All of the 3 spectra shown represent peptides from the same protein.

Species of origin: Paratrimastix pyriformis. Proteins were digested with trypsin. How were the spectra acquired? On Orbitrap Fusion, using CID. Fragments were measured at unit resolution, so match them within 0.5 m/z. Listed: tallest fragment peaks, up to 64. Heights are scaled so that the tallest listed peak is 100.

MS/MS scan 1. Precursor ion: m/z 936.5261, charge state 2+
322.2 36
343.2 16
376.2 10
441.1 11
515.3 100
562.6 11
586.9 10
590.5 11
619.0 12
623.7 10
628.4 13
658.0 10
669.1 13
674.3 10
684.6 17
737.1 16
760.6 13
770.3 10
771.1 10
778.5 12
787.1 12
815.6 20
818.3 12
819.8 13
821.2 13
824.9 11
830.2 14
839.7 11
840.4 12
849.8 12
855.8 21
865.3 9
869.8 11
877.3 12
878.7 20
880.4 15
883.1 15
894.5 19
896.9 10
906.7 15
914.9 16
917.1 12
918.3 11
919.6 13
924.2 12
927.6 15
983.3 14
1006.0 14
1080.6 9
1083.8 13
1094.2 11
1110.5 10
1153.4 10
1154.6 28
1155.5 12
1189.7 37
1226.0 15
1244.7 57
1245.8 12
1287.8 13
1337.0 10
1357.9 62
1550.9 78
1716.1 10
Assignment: [TMT6plex]-LGDLPQQLLEVDFR [0.99]
Peak identities:
- 322.2: y(2)
- 343.2: b(1)
- 515.3: b(3)
- 628.4: b(4)
- 737.1: y(12)²⁺
- 778.5: y(6)
- 927.6: p-H2O²⁺
- 1189.7: b(9)-H2O
- 1244.7: y(10)
- 1245.8: y(10)+i
- 1357.9: y(11)
- 1550.9: b(12)

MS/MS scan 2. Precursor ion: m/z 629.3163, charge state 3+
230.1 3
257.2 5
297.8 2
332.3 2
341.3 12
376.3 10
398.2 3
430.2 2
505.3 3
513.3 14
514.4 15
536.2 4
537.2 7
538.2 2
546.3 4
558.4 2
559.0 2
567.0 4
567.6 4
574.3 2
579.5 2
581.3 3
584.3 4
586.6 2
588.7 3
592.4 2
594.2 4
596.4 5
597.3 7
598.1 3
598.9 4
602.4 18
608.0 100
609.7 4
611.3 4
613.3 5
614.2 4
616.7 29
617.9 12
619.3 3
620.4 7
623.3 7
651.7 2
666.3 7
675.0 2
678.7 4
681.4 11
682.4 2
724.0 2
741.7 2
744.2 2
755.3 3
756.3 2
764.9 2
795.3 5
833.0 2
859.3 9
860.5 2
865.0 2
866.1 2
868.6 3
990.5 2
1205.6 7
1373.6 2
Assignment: [TMT6plex]-GM[Oxidation]FYDMTNPAHK[TMT6plex] [0.99]
Peak identities:
- 257.2: y(2)²⁺
- 341.3: y(4)²⁺
- 376.3: y(1)
- 398.2: y(5)²⁺
- 513.3: y(2)
- 514.4: y(7)²⁺
- 537.2: b(7)-H2O²⁺
- 546.3: b(7)²⁺
- 581.3: b(3)
- 584.3: y(3)
- 651.7: b(9)²⁺
- 681.4: y(4)
- 682.4: y(4)+i
- 744.2: b(4)
- 795.3: y(5)
- 859.3: b(5)
- 990.5: b(6)
- 1205.6: b(8)
- 1373.6: b(10)

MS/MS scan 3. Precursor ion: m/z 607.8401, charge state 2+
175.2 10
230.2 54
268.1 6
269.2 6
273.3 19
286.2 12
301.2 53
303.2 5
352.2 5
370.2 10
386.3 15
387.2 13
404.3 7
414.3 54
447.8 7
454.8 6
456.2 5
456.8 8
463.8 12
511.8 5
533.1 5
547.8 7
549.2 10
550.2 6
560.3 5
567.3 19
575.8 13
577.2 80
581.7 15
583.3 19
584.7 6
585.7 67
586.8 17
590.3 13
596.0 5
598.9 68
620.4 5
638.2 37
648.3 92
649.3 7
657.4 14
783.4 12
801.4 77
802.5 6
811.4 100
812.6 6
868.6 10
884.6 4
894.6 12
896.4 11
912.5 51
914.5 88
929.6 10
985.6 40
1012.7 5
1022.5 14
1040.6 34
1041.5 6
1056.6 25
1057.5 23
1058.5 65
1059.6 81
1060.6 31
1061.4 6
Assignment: [TMT6plex]-ALYAYTQR [0.99]
Peak identities:
- 175.2: y(1)
- 273.3: a(1)
- 286.2: y(2)-NH3
- 301.2: b(1)
- 303.2: y(2)
- 386.3: a(2) or y(3)-H2O
- 404.3: y(3)
- 414.3: b(2)
- 549.2: a(3) or y(4)-H2O
- 567.3: y(4)
- 598.9: p-H2O²⁺
- 638.2: y(5)
- 648.3: b(4)
- 649.3: b(4)+i
- 783.4: y(6)-H2O or a(5)
- 801.4: y(6)
- 802.5: y(6)+i
- 811.4: b(5)
- 812.6: b(5)+i
- 884.6: a(6)
- 894.6: b(6)-H2O
- 896.4: y(7)-H2O
- 912.5: b(6)
- 914.5: y(7)
- 1022.5: b(7)-H2O
- 1040.6: b(7)
- 1041.5: b(7)+i

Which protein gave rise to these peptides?
Ubiquitin-activating enzyme E1 1 (PAPYR_214, A0ABQ8UWM5).

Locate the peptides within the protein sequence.
LGDLPQQLLEVDFR (307-320), ALYAYTQR (336-343), GMFYDMTNPAHK (1054-1065).

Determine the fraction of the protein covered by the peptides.
34 of 1119 amino acid residues (3%).